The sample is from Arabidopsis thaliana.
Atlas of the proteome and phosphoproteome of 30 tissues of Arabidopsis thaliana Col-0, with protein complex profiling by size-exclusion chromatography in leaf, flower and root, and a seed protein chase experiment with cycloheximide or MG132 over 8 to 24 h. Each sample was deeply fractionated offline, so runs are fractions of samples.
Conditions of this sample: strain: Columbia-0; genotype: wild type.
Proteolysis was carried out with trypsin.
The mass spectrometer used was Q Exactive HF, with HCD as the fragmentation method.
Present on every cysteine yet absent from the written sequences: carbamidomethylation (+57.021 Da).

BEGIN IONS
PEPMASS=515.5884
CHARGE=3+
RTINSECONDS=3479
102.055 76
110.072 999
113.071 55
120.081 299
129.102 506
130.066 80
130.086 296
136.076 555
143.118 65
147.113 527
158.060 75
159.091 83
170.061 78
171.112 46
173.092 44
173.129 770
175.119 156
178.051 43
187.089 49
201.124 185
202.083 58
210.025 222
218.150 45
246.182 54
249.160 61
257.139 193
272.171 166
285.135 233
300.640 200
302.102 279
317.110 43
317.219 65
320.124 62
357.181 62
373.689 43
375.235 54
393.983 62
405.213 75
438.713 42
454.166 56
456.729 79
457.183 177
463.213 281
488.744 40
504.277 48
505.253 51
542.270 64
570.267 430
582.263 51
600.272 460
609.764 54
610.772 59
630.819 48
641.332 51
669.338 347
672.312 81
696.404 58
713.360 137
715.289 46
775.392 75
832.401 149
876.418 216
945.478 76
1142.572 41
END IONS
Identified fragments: y1 +K 147.113 | y4 +SND 463.213 | y5 +H 600.272 | y5^2 300.640 | y6 +I 713.360 | y6^2 357.181 | y7 +Y 876.418 | y7^2 438.713 | y11^2 630.819 | b2 +HF 285.135 | b4 +GD 457.183 | b5 +L 570.267 | b6 +V 669.338 | b7 +Y 832.401 | b8 +I 945.478 | y1-H2O 129.102 | y1-NH3 130.086 | y5-H2O 582.263 | a2 257.139 | a5 542.270 | int. SN 202.083 | int. SND 317.110 | int. FGD 320.124 | int. HSND 454.166 | H immonium 110.072 | F immonium 120.081 | Y immonium 136.076
Peptide matches: {"HFGDLVYIHSNDK": "near certain, 99%"}
Modifications: none | Chemical formula: C70H101N19O21 | Monoisotopic mass: 1543.7419 Da | Precursor error: +0.9 ppm | Backbone bonds with an ion: 8 of 12 | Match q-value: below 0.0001 | Neutral mass: 1543.743 Da | Residues the ladder does not order: H1-F2, G3-D4, S10-D12